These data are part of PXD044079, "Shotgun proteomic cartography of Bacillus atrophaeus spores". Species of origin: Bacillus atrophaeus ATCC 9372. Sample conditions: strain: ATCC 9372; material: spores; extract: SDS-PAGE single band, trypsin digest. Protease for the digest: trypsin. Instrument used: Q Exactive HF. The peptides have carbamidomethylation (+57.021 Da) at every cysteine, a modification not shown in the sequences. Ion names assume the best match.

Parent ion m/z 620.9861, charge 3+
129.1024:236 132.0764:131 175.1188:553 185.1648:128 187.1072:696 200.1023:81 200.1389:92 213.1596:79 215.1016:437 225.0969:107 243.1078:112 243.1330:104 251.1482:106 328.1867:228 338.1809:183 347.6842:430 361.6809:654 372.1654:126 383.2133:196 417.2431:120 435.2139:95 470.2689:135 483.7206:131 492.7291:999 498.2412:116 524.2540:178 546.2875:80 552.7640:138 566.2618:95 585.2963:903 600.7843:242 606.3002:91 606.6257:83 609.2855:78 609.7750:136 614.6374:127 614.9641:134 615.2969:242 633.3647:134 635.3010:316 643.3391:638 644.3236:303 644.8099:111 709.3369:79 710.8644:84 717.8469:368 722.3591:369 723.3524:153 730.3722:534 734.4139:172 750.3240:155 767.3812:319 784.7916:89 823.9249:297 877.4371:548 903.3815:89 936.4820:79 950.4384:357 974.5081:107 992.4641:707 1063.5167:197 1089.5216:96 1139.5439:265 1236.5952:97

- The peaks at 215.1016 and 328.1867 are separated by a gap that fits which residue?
  It works out to 113.0851, which fits leucine or isoleucine (L/I) (residue mass 113.0841).

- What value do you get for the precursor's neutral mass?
  By the relation M = (m/z − 1.00728) × 3, M is 1859.936 Da.

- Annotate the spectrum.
  y1+ +R = 175.1188 | y3+ +AH = 383.2133 | y4+ +D = 498.2412 | y5+ +H = 635.3010 | y6+ +D = 750.3240 | y8+ +SI = 950.4384 | y9+ +L = 1063.5167 | y11++ +SH = 644.3236 | y12++ +F = 717.8469 | y13++ +V = 767.3812 | y14++ +L = 823.9249 | b2+ +DV = 215.1016 | b3+ +L = 328.1867 | y12-NH3++ = 709.3369 | b6-H2O+ = 643.3391 | a2+ = 187.1072 | p-NH3+++ = 615.2969 | internal-SHL = 338.1809 | internal-FSH = 372.1654

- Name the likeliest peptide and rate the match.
  DVLVFSHLSIDHDAHR (very high)
Looks chimeric with: RAIEDHFDFSPELER [z=3] - y3+ = 417.2431 | b4+ = 470.2689 | y4+ = 546.2875 | b5+ = 585.2963 | b6+ = 722.3591 | y6+ = 730.3722 | y7+ = 877.4371 | y8+ = 992.4641